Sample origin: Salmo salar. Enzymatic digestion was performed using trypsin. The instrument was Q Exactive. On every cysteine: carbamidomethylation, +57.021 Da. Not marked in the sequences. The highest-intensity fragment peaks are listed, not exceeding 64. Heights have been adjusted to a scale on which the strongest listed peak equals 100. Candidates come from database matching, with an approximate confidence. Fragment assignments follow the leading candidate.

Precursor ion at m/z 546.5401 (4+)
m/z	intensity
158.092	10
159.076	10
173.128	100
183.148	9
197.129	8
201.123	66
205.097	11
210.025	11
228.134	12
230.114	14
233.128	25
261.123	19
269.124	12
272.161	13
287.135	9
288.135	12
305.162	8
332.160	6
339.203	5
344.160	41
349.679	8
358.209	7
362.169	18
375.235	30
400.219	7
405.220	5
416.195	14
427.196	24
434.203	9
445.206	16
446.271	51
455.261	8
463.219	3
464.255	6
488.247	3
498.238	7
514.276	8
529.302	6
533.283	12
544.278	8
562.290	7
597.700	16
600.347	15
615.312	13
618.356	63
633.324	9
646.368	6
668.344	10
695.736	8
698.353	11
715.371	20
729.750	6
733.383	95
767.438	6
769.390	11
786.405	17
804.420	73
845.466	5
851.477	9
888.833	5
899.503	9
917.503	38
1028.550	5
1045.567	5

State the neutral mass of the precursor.
2182.131 Da = 4 × (m/z − 1.00728).

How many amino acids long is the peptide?
Peptide length = 21 residues.

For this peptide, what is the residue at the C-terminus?
R = arginine.

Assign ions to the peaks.
y3 +TVR 375.235, y4 +A 446.271, y6 +AT 618.356, y7 +D 733.383, y8 +A 804.420, y9 +L 917.503, y10 +Q 1045.567, b2 +SL 201.123, b3 +A 272.161, b6 +PYT 633.324, y1-17 158.092, y3-17 358.209, y6-18 600.347, y7-18 715.371, y8-18 786.405, y10-18(2+) 514.276, b6-18 615.312, a2 173.128, internal-GT 159.076, internal-FG 205.097, internal-TQ 230.114, internal-PY-28 233.128, internal-PY 261.123, internal-GTQ-18 269.124, internal-GTQ 287.135, internal-APY 332.160, internal-PYT-18 344.160, internal-PYT 362.169, internal-GTQL 400.219, internal-FGTQ 434.203, internal-PYTT 463.219, internal-PYTTV 562.290

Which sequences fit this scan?
- SLAPYTTVFGTQLADATATVR [confident]

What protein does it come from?
Apolipoprotein A-I isoform X1 (LOC100136573, A0A1S3NQ06), residues 83 to 103 (not unique: other genes encoding it, 1).

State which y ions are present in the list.
y3, y4, y6, y7, y8, y9 and y10.

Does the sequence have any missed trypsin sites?
Missed sites: 0.